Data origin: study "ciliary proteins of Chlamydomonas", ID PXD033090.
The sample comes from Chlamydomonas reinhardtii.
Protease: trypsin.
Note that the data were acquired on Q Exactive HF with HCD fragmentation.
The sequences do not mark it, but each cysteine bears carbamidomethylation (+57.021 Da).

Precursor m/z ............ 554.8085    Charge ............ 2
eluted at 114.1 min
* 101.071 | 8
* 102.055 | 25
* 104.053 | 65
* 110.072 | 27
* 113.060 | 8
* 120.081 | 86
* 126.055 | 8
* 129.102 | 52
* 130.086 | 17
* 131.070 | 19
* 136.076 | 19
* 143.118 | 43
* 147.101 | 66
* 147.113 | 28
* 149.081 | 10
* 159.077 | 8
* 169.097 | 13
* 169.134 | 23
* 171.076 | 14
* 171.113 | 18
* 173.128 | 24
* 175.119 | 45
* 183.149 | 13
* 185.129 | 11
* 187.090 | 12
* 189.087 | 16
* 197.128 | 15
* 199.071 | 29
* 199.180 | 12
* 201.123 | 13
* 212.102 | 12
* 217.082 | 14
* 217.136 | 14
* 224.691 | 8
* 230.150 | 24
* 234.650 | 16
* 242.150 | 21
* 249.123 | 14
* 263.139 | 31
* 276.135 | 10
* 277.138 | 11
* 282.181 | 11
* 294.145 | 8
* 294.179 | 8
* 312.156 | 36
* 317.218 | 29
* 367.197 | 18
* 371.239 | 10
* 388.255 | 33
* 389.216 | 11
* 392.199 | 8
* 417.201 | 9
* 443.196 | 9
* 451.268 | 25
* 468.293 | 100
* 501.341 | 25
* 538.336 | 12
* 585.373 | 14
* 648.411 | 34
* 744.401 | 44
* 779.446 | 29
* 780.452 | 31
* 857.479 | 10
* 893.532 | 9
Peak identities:
  147.113 y1 +K
  317.218 y3 +GI
  388.255 y4 +A
  501.341 y5 +L
  648.411 y6 +F
  779.446 y7 +M
  217.082 b2 +ES
  129.102 y1-H2O
  130.086 y1-NH3
  199.071 b2-H2O
  312.156 b3-H2O
  443.196 b4-H2O
  102.055 a1
  189.087 a2
  242.150 int(LAG)
  389.216 int(FLAG)
  392.199 int(IMF)
  104.053 immonium M
  120.081 immonium F
Sequence: ESIMFLAGIK
Confidence in the match: secure, 99%
Elemental formula: C51H85N11O14S
Precursor mass error: +2.4 ppm
Matched intensity: 39%
Bond coverage: 7 of 9
Protein match: Centrosomal protein of 104 kDa (CHLRE_10g431150v5, A0A2K3D9W0)
Residues: 570-579
Species: Chlamydomonas reinhardtii
Observed mass: 1107.602 Da